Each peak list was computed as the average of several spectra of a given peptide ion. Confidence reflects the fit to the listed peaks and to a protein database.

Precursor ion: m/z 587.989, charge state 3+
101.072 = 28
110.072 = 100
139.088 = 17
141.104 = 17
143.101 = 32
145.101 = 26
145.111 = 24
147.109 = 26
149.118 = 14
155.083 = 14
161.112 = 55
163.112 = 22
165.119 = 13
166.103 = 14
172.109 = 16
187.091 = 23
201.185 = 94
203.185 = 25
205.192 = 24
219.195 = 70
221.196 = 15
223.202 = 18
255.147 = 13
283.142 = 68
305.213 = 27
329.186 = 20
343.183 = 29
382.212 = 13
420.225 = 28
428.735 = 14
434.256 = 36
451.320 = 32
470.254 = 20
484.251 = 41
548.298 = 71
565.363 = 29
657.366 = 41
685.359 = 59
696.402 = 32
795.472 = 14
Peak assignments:
- 451.320: y1
- 565.363: y2
- 696.402: y3
- 795.472: y4
- 434.256: b1
- 548.298: b2
- 685.359: b3
- 343.183: b3(2+)
- 420.225: b5(2+)
- 484.251: b6(2+)
- 657.366: a3
- 155.083: int PG
- 283.142: int PGQ
- 382.212: int PGQV
- 101.072: imm Q
- 110.072: imm H
- 305.213: tag ion
Match: (+304.21)-ENHPGQVMNK(+304.21) (confidence 99%)
PTMs: an iTRAQ 8-plex tag on the N-terminus and an iTRAQ 8-plex tag on K10
Intensity explained: 52%
Protein match: tRNA (cytidine/uridine-2'-O-)-methyltransferase TrmJ (trmJ, P0AE01)
Residues: 202-211
Residues the ladder does not order: P4-G5

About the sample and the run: Sample from Escherichia coli. Method used for fragmentation: HCD.